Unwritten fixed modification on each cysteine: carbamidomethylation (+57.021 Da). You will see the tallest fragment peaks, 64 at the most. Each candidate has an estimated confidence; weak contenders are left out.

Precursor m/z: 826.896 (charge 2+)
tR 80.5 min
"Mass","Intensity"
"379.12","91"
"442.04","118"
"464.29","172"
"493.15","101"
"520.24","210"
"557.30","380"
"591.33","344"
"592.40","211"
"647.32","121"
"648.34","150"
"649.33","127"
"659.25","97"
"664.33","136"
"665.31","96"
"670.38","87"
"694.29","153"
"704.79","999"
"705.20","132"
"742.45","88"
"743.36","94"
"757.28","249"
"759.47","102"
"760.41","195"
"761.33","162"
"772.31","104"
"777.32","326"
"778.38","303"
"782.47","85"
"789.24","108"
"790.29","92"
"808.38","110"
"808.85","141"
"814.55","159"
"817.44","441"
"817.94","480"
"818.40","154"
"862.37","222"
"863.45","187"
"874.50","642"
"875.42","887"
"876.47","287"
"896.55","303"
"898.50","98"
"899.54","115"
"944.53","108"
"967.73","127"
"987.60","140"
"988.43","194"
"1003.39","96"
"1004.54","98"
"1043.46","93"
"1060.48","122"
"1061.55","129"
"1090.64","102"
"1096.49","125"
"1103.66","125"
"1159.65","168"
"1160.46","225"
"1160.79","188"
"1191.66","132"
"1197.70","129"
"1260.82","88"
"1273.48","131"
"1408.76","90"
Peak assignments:
mz,ion
557.30,y5
670.38,y6 +L
896.55,y8 +PE
1408.76,y14
704.79,y14^2
757.28,b8
1096.49,b11 +PEL
782.47,y7-NH3
817.94,parent-H2O^2
Top candidate: MLPDGGDAPELPEGVR - very likely
Modified residues: none
Calculated mass: 1651.7876 Da
Backbone bonds with an ion: 4 of 15
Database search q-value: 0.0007
From protein: Prolycopene isomerase (crtISO, A0A2D2AH26)
Location: 403-418
Observed mass: 1651.777 Da

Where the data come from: Sample organism: Prymnesium parvum. Sample details: strain: 12B1; material: lyophilized cell pellet; extract: tryptic peptides (urea/SDS lysate). Protein digestion was performed with trypsin. How were the spectra acquired? On Orbitrap Fusion, using CID. Expect fragment mass errors of up to 0.5 m/z.